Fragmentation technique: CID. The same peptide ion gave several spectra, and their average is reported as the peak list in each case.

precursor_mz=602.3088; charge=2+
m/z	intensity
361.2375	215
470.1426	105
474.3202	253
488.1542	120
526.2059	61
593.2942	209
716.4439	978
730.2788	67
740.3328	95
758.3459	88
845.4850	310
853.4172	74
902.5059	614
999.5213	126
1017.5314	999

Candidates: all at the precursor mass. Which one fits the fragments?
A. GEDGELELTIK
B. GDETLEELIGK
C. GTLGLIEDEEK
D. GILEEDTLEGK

A; GEDGELELTIK. Matched b and y ions by option: 8 for A, 1 for B, 0 for C and 1 for D.

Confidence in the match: near certain, 99%
Fragment annotation: y3 361.2375, b5-18 470.1426, y4 474.3202, b5 488.1542, prec-18(2+) 593.2942, y6 716.4439, b7 730.2788, y7 845.4850, y8 902.5059, y9-18 999.5213, y9 1017.5314